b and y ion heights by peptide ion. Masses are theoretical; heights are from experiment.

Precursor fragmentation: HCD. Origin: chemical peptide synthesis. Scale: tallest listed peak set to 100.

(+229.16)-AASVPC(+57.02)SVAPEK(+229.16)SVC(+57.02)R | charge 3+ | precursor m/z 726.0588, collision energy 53
175.119 16 y1
301.207 42 b1
335.150 4 y2
372.244 57 b2
434.218 2 y3
459.276 100 b3
521.250 3 y4
558.345 39 b4
655.398 2 b5
815.428 1 b6
878.508 1 y5
902.460 1 b7
1104.603 2 y7

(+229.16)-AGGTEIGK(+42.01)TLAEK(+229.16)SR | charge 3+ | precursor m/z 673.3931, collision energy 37
175.119 62 y1
262.151 21 y2
301.207 61 b1
310.208 54 y3 2+
358.229 18 b2
374.729 8 y4 2+
410.248 17 y5 2+
415.250 16 b3
466.790 17 y6 2+
493.279 7 b8 2+
516.298 26 b4
517.314 24 y7 2+
543.803 14 b9 2+
619.409 16 y3
630.877 20 y9 2+
645.341 100 b5
687.419 27 y10 2+
748.451 15 y4
751.941 6 y11 2+
758.425 33 b6
802.464 20 y12 2+
815.446 22 b7
819.489 24 y5
830.975 7 y13 2+
859.486 21 y14 2+
879.014 3 b13 2+
922.530 25 b14 2+
985.552 12 b8
1033.620 23 y7
1086.599 8 b9
1199.683 2 b10
1203.726 4 y8
1260.747 13 y9

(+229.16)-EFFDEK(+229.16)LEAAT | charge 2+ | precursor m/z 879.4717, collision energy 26
359.213 17 b1
506.281 8 b2
627.842 9 b6 2+
653.350 6 b3
684.384 23 b7 2+
748.906 74 b8 2+
768.377 40 b4
784.424 68 b9 2+
819.943 100 b10 2+
861.524 11 y6
897.419 12 b5
990.567 27 y7
1105.594 5 y8
1252.662 9 y9
1254.677 4 b6
1399.731 11 y10

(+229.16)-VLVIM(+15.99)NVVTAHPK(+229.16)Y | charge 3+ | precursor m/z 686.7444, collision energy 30
387.229 17 y4 2+
442.323 6 b2
473.271 6 y6 2+
539.339 11 y2
541.391 11 b3
636.392 100 y3
654.475 11 b4
711.921 6 b11 2+
773.451 17 y4
801.511 6 b5
844.488 6 y5
915.553 11 b6
945.536 17 y6
1044.604 11 y7

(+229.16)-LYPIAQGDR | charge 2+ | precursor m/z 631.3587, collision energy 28
175.119 99 y1
343.254 90 b1
347.167 4 y3
460.235 4 y8 2+
475.226 4 y4
506.318 100 b2
546.263 7 y5
603.370 3 b3
659.347 5 y6
716.454 32 b4
756.400 90 y7
787.492 24 b5
915.550 17 b6
919.463 60 y8
1087.599 41 b8

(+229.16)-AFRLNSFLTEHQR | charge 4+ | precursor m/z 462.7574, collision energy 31
175.119 37 y1
220.622 33 y3 2+
285.143 4 y4 2+
301.207 3 b1
302.692 4 b3 2+
303.178 37 y2
335.667 12 y5 2+
416.256 11 b5 2+
440.236 55 y3
448.276 8 b2
459.772 55 b6 2+
515.951 4 b11 3+
533.306 100 b7 2+
558.637 4 b12 3+
569.279 35 y4
589.848 47 b8 2+
604.377 3 b3
640.372 28 b9 2+
670.327 36 y5
704.893 28 b10 2+
783.411 8 y6
1065.604 5 b7

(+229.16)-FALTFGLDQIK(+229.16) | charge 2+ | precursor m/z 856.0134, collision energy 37
376.276 86 y1
377.239 70 b1
448.276 100 b2
489.360 30 y2
561.360 71 b3
617.418 73 y3
662.407 54 b4
732.445 24 y4
809.476 19 b5
845.529 9 y5
866.497 27 b6
902.551 34 y6
979.581 11 b7
1049.619 24 y7
1094.608 38 b8
1150.667 27 y8
1222.667 18 b9
1263.751 11 y9
1334.788 14 y10
1335.751 12 b10

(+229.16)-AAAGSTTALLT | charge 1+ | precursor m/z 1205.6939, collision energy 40
233.150 1 y2
301.207 100 b1
372.244 97 b2
443.282 50 b3
500.303 40 b4
587.335 34 b5
688.383 24 b6
789.430 26 b7
860.468 12 b8
973.552 2 b9

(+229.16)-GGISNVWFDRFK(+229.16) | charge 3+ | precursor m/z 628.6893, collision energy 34
287.192 4 b1
340.226 100 y3 2+
344.213 5 b2
376.276 23 y1
397.740 4 y4 2+
457.297 12 b3
471.274 5 y5 2+
523.344 24 y2
544.329 7 b4
564.314 6 y6 2+
613.848 5 y7 2+
658.372 46 b5
670.869 2 y8 2+
679.445 6 y3
681.362 19 b10 2+
714.385 9 y9 2+
754.896 5 b11 2+
757.441 43 b6
770.927 2 y10 2+
794.472 3 y4
799.438 7 y11 2+
941.541 3 y5
943.520 8 b7
1127.620 4 y6
1205.615 12 b9